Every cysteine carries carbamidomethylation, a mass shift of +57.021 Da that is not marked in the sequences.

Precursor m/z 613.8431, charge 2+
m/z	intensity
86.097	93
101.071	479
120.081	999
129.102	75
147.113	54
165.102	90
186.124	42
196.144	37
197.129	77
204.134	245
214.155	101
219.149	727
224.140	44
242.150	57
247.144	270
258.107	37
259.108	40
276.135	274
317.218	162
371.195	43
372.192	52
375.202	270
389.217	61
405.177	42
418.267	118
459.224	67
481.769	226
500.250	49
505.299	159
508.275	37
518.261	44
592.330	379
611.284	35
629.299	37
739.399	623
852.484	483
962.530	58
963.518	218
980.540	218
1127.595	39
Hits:
  VFQLFSSTLGK	0.99
PTMs: none
Chemical formula: C58H91N13O16
Theoretical neutral mass: 1225.6707 Da
Intensity explained: 89%
Bonds covered: 9 of 10
Observed mass: 1225.672 Da
Peak assignments:
- 86.097: L/I immonium
- 101.071: Q immonium
- 120.081: F immonium
- 129.102: y1-H2O
- 147.113: y1
- 186.124: y2-H2O
- 204.134: y2
- 214.155: internal QL-CO
- 219.149: a2
- 242.150: internal QL
- 247.144: b2
- 276.135: internal FQ
- 317.218: y3
- 375.202: b3
- 389.217: internal FQL
- 418.267: y4
- 481.769: y9-H2O++
- 505.299: y5
- 592.330: y6
- 739.399: y7
- 852.484: y8
- 962.530: y9-H2O
- 963.518: y9-NH3
- 980.540: y9

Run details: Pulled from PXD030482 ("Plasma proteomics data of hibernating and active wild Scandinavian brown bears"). Taxonomy: Ursus arctos arctos. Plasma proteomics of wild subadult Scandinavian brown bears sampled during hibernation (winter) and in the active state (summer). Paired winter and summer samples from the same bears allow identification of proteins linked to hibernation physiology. EDTA plasma denatured with deoxycholate, reduced, alkylated, 50K MWCO filtration, permeate trypsin digested, StageTip desalted; nanoLC (C18, 60 min gradient) Q Exactive HF, data-dependent top-20 HCD, positive mode. Sample conditions: material: blood plasma (EDTA); extract: 50K MWCO filter permeate. Peptides were generated by digestion with trypsin. The spectra come from Q Exactive HF, and fragmentation was by HCD.